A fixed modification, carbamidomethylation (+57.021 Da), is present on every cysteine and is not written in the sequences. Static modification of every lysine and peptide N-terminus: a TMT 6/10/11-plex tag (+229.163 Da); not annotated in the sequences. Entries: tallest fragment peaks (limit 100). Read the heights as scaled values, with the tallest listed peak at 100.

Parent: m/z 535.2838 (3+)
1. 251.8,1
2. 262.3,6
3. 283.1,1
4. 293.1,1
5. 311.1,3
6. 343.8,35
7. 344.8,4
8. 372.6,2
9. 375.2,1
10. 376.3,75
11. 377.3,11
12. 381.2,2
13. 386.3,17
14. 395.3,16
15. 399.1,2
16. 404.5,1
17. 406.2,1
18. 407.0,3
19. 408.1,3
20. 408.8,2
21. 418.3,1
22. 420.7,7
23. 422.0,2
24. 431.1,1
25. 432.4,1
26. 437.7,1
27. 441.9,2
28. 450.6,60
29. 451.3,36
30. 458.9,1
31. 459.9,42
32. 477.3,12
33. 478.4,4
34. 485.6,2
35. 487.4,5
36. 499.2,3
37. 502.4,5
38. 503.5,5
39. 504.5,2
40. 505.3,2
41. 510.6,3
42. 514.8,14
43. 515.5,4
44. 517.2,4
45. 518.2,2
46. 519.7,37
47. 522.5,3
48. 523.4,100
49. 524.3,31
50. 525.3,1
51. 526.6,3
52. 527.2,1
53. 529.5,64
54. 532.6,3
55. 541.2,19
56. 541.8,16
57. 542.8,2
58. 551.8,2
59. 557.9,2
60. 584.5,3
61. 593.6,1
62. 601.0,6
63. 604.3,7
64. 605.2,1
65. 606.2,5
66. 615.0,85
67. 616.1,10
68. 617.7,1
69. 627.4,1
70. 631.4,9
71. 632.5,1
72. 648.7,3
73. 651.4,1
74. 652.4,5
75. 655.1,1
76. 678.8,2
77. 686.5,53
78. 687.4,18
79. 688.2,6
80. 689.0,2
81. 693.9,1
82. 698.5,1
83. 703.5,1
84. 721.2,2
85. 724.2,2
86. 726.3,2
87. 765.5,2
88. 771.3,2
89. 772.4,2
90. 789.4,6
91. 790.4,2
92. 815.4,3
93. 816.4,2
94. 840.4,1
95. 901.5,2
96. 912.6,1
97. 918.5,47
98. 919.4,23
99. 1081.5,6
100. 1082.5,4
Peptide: NSAEGTEYFK
Probability correct: 99%
Formula: C66[13C]8H112N14[15N]2O23
Error: +0.0 ppm
Share of listed intensity explained: 73%
Backbone bonds with an ion: 6 of 9
Species: Homo sapiens
Precursor neutral mass: 1602.830 Da
Residues whose order the peaks leave open: N1-A3, G5-T6
Interpreted peaks:
y2 2+	262.3
y3 2+	343.8
y1	376.3
y1 isotope	377.3
b6-H2O 2+	386.3
b6 2+	395.3
b7-H2O 2+	450.6
b7 2+	459.9
y6 2+	487.4
b3	502.4
y2	523.4
y2 isotope	524.3
parent-H2O 3+	529.5
b8 2+	541.2
y7 2+	551.8
b9 2+	615.0
b4	631.4
b4 isotope	632.5
y3	686.5
y3 isotope	687.4
b6	789.4
b6 isotope	790.4
y4	815.4
y4 isotope	816.4
b7-NH3	901.5
b7	918.5
b7 isotope	919.4
b8	1081.5
b8 isotope	1082.5

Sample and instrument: The sample was sourced from Homo sapiens. The sample: fraction: 17. The protease here was trypsin. The spectra come from Orbitrap Fusion Lumos, and fragmentation was by CID. Fragment tolerance: 0.5 m/z.